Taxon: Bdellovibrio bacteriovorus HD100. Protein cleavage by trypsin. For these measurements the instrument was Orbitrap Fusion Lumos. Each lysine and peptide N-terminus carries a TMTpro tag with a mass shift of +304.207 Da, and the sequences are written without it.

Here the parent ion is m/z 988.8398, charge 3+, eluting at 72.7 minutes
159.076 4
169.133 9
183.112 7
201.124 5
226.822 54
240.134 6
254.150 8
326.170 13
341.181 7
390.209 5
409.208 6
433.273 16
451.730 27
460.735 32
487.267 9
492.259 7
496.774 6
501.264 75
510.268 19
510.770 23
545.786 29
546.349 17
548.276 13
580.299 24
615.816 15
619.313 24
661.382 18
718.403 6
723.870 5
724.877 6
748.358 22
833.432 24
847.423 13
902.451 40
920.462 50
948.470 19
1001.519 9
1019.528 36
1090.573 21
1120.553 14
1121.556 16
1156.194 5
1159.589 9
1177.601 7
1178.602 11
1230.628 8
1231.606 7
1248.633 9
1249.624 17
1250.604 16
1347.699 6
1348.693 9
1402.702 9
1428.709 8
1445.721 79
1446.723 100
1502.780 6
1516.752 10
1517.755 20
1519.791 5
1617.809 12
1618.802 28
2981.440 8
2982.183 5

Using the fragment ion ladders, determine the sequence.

Neutral precursor mass: 2963.498 Da, from m/z 988.8398 at charge 3+.

y fragments, read from the C-terminus, starting with one water and one proton (19.018):
y ion 390.209: +371.191 = an unread stretch
y ion 548.276: +158.067 = a gap that could be A + S, or G + T
y ion 619.313: +71.037 = A
y ion 748.358: +129.045 = E
y ion 847.423: +99.065 = V
y ion 948.470: +101.047 = T
y ion 1120.553: +172.083 = a gap that could be A + T
y ion 1445.721: +325.168 = an unread stretch
y ion 1516.752: +71.031 = A
y ion 1617.809: +101.057 = T
Going from the last y ion to the whole peptide (MH+): 1346.70 = an unread stretch

b fragments, read from the N-terminus, starting with one proton (1.007):
b1 433.273: +432.266 = Q with the terminal +304.21
b2 546.349: +113.076 = L/I
b3 661.382: +115.033 = D
b4 718.403: +57.021 = G
b5 833.432: +115.029 = D
b6 920.462: +87.030 = S
b7 1019.528: +99.066 = V
b8 1090.573: +71.045 = A
b9 1177.601: +87.028 = S
b10 1248.633: +71.032 = A
b11 1347.699: +99.066 = V
b13 1519.791: +172.092 = a gap that could be A + T

From these steps alone: QLDGDSVASAVTA[325.168 Da][172.083 Da]TVEA[158.067 Da][371.191 Da]. Mass does not tell L from I, so L stands for either.

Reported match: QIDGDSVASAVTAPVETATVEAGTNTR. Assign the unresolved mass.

325.168 Da is PVE, whose residues add up to 325.164.
172.083 Da is TA, whose residues add up to 172.085.
158.067 Da is GT, whose residues add up to 158.069.
371.191 Da is NTR, whose residues add up to 371.192.
Whole peptide: calculated 2963.501 Da, measured 2963.498.

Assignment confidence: secure
Peak annotations: y3+ = 390.209; y5+ = 548.276; y6+ = 619.313; y7+ = 748.358; y8+ = 847.423; y9+ = 948.470; y11+ = 1120.553; y14+ = 1445.721; y15+ = 1516.752; y16+ = 1617.809; b1+ = 433.273; b2+ = 546.349; b3+ = 661.382; b4+ = 718.403; b5+ = 833.432; b6+ = 920.462; b7+ = 1019.528; b8+ = 1090.573; b9+ = 1177.601; b10+ = 1248.633; b11+ = 1347.699; b13+ = 1519.791; y14-NH3+ = 1428.709; b6-H2O+ = 902.451; b7-H2O+ = 1001.519; b9-H2O+ = 1159.589; b10-H2O+ = 1230.628; b10-NH3+ = 1231.606; b13-NH3+ = 1502.780; int(AS) = 159.076; int(VT-H2O) = 183.112; int(VT) = 201.124; int(PVE) = 326.170; y11+ isotope = 1121.556; b11+ isotope = 1348.693; y14+ isotope = 1446.723